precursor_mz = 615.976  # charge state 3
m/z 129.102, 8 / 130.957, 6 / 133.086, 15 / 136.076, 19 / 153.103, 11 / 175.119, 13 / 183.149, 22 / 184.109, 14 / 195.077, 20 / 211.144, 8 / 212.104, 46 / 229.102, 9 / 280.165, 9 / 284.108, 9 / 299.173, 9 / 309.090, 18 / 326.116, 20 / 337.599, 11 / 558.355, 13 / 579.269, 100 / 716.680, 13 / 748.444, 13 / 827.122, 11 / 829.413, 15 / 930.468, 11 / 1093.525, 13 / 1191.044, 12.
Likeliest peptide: NPMPLSLYTHLPFC[+57.0215]R, 0.90
Modified residues: carbamidomethylation on C14
Formula: C84H128N22O21S2
Theoretical neutral mass: 1844.9066 Da
Explained intensity: 66%
Bond coverage: 6 of 14
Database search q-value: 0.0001
Observed mass: 1844.906 Da
Order taken from the database: N1-P2, M3-L7, H10-L11, P12-C14
Explained peaks: y4 579.269; b2 212.104; PL-CO internal 183.149; b2-NH3 195.077; b3-NH3 326.116; imm(Y) 136.076; y6 829.413; a2 184.109; y1 175.119; y8 1093.525; y7 930.468; PM internal 229.102; PL internal 211.144

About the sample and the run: Recorded for this sample: organism: Helicobacter pylori. Protease for the digest: trypsin.